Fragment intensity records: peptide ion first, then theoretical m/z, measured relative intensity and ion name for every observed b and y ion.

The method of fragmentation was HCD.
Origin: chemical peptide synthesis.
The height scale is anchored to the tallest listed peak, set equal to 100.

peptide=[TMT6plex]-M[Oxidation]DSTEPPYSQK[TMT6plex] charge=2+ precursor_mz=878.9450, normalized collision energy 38
376.276	43	y1
377.206	8	b1
426.245	3	y5²⁺
474.771	21	y6²⁺
492.233	11	b2
504.334	21	y2
579.265	4	b3
591.366	31	y3
633.332	1	y9²⁺
680.312	5	b4
754.430	7	y4
809.355	18	b5
851.482	25	y5
906.408	1	b6
948.535	100	y6
1077.578	9	y7
1178.625	4	y8
1265.657	10	y9
1380.684	5	y10

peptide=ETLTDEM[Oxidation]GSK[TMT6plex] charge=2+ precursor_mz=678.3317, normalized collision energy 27
231.098	14	b2
344.182	9	b3
376.276	31	y1
398.707	9	y5²⁺
445.229	12	b4
456.221	8	y6²⁺
463.308	23	y2
506.745	52	y7²⁺
520.329	100	y3
560.256	8	b5
563.287	58	y8²⁺
613.810	5	y9²⁺
667.365	59	y4
689.299	7	b6
796.407	35	y5
836.334	7	b7
911.434	60	y6
1012.482	39	y7
1125.566	5	y8

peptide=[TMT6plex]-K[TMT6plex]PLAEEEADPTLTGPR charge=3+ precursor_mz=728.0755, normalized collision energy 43
175.119	5	y1
272.172	5	y2
294.218	15	b1²⁺
329.193	8	y3
342.744	6	b2²⁺
399.286	18	b3²⁺
430.241	7	y4
434.805	14	b4²⁺
499.326	20	b5²⁺
543.325	5	y5
563.847	16	b6²⁺
587.428	19	b1
628.369	14	b7²⁺
644.373	6	y6
663.887	4	b8²⁺
684.481	2	b2
721.401	21	b9²⁺
741.425	100	y7
797.565	2	b3
856.452	2	y8
868.602	2	b4
927.489	3	y9
997.645	1	b5
1056.532	2	y10
1126.687	1	b6
1185.575	2	y11
1314.617	1	y12
1385.654	2	y13
1441.794	1	b9
1595.791	3	y15

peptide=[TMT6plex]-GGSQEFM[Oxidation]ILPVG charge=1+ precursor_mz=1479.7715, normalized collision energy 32
272.160	4	y3
287.192	3	b1
344.213	3	b2
385.245	1	y4
431.245	6	b3
559.304	17	b4
688.346	57	b5
835.415	80	b6
982.450	100	b7
1095.534	91	b8
1193.587	6	y11
1208.618	85	b9
1305.671	1	b10
1404.740	9	b11

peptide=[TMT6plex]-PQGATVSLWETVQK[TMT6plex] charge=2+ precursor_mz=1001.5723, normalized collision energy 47
327.223	9	b1
376.276	86	y1
455.282	77	b2
504.334	44	y2
512.303	77	b3
583.340	96	b4
603.403	19	y3
684.388	100	b5
704.450	13	y4
783.456	39	b6
870.488	52	b7
983.572	15	b8

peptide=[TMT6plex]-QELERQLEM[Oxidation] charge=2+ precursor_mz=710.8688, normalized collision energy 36
166.053	14	y1
295.096	3	y2
358.229	30	b1
443.253	38	b5²⁺
487.271	50	b2
507.283	20	b6²⁺
563.825	27	b7²⁺
600.355	48	b3
628.346	100	b8²⁺
692.340	10	y5
729.398	66	b4
885.499	19	b5
934.466	8	y7
1063.509	9	y8

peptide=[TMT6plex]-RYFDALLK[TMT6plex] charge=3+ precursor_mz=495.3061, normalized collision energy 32
193.639	2	b1²⁺
245.184	2	y2²⁺
275.171	1	b2²⁺
348.705	2	b3²⁺
376.276	29	y1
386.271	1	b1
406.219	100	b4²⁺
441.737	15	b5²⁺
489.360	41	y2
498.279	15	b6²⁺
554.821	8	b7²⁺
602.444	10	y3
673.481	34	y4
788.508	2	y5
811.430	4	b4
882.467	4	b5
995.551	3	b6
1108.635	1	b7

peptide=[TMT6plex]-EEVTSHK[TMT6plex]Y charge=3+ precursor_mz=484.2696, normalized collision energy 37
182.081	10	y1
338.703	22	y3²⁺
359.213	13	b1
382.219	7	y4²⁺
456.735	6	b6²⁺
488.255	78	b2
539.339	100	y2
587.324	47	b3
676.398	26	y3
688.371	41	b4
763.430	23	y4
775.404	67	b5
864.478	8	y5

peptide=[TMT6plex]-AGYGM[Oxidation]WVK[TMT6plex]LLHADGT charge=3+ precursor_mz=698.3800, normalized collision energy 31
120.066	1	y1
177.087	6	y2
301.207	7	b1
358.229	3	b2
500.210	100	y5
521.292	6	b3
542.322	7	y8²⁺
591.856	6	y9²⁺
613.294	18	y6
684.381	84	b8²⁺
684.896	56	y10²⁺
725.349	24	b5
726.378	17	y7
740.923	74	b9²⁺
786.924	1	y12²⁺
797.465	100	b10²⁺
865.994	9	b11²⁺
896.966	1	y14²⁺
911.428	7	b6
1010.497	2	b7
1083.636	10	y8
1182.704	2	y9

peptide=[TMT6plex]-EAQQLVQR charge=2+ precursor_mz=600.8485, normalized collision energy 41
175.119	83	y1
303.178	11	y2
359.213	31	b1
402.246	13	y3
430.250	27	b2
515.330	8	y4
558.308	53	b3
643.389	8	y5
686.367	100	b4
771.447	23	y6
799.451	49	b5
842.484	43	y7
898.520	16	b6

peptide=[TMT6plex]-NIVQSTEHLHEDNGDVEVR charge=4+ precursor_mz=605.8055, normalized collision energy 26
175.119	10	y1
274.187	29	y2
344.213	8	b1
403.230	9	y3
457.297	100	b2
502.298	20	y4
506.602	7	b11³⁺
544.944	27	b12³⁺
556.366	61	b3
569.806	7	b8²⁺
582.958	23	b13³⁺
617.325	10	y5
622.286	9	y16³⁺
640.308	28	b15³⁺
674.347	14	y6
684.424	13	b4
694.878	12	b10²⁺
710.334	11	y12²⁺
774.856	14	y13²⁺
788.390	13	y7
825.379	18	y14²⁺
868.895	57	y15²⁺
903.417	9	y8
932.925	26	y16²⁺
959.958	7	b15²⁺